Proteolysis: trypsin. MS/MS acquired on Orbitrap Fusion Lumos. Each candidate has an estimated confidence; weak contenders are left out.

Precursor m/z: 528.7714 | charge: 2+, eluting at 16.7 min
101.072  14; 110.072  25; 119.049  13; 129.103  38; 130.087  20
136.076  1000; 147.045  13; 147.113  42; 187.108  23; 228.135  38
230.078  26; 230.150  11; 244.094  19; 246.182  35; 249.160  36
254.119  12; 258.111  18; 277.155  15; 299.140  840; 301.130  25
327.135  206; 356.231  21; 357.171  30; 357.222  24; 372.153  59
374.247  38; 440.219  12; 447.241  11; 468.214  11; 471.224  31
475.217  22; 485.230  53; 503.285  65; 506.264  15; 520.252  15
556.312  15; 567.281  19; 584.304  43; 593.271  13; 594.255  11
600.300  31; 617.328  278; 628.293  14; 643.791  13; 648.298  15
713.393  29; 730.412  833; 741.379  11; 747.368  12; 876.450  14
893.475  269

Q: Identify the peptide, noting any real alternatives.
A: YYLNEQVK - 99%

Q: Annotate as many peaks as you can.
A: 101.072 = Q immonium | 129.103 = y1-H2O | 130.087 = y1-NH3 | 136.076 = Y immonium | 147.113 = y1 | 228.135 = internal LN | 244.094 = internal NE | 246.182 = y2 | 249.160 = internal YL-CO | 258.111 = internal EQ | 277.155 = internal YL | 299.140 = a2 | 327.135 = b2 | 356.231 = y3-H2O | 372.153 = internal NEQ | 440.219 = b3 | 447.241 = y7++ | 471.224 = internal NEQV | 503.285 = y4 | 600.300 = y5-NH3 | 617.328 = y5 | 730.412 = y6 | 876.450 = y7-NH3 | 893.475 = y7